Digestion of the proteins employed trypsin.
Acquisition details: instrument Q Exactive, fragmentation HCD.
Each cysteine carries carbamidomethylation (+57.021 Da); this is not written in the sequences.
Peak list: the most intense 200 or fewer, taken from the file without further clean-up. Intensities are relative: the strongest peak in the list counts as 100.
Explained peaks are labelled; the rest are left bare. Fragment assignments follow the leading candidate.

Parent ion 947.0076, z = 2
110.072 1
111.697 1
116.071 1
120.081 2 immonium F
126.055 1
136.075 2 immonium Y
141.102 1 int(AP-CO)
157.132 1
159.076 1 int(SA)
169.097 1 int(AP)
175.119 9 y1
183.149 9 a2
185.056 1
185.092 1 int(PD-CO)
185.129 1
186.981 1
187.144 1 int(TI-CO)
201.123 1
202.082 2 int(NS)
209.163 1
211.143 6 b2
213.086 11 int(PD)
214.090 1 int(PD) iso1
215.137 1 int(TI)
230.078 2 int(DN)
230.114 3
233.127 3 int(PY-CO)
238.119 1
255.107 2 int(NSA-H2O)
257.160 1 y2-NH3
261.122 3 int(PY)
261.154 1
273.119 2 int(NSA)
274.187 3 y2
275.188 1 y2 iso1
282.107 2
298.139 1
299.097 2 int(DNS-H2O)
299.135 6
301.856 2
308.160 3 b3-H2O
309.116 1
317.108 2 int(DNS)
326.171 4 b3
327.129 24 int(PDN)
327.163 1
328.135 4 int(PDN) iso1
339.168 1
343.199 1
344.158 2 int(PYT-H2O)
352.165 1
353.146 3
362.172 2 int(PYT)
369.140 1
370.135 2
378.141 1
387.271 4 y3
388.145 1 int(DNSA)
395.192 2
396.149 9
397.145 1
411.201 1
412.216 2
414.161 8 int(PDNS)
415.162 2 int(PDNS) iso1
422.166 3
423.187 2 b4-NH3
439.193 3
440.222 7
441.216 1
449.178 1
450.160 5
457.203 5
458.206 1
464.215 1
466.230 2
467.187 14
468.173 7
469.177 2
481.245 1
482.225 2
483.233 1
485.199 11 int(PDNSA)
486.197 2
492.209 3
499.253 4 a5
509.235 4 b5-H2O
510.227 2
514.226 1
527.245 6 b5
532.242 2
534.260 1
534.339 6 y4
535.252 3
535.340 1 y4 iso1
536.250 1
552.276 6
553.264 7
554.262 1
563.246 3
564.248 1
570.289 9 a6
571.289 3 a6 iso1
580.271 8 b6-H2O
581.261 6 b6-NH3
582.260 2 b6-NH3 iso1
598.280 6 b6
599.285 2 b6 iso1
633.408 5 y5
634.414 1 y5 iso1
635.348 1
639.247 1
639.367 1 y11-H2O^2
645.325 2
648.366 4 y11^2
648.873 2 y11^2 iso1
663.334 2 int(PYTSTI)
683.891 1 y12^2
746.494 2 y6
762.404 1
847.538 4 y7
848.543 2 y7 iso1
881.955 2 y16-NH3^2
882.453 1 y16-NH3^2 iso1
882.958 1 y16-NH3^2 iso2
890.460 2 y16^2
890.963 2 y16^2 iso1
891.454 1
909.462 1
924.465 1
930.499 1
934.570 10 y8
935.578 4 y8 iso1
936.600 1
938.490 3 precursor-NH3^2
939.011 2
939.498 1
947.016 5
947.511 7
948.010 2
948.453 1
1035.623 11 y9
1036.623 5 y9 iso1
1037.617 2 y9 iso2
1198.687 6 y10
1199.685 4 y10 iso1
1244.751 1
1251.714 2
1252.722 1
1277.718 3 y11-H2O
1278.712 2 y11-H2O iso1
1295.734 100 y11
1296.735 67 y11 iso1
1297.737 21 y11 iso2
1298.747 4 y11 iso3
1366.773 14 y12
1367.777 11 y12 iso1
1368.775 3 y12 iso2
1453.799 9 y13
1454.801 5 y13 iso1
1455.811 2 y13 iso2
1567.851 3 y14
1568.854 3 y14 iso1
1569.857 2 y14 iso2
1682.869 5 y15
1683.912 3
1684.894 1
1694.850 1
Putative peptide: LPDNSAPYTSTIVFLVR
P(correct): 99%
Modified residues: none
Molecular formula: C87H137N21O26
Calculated mass: 1892.0044 Da
Precursor mass error: -2.0 ppm
Explained intensity: 75%
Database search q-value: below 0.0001
Measured neutral mass: 1892.001 Da
Order not fixed by the main ion series: none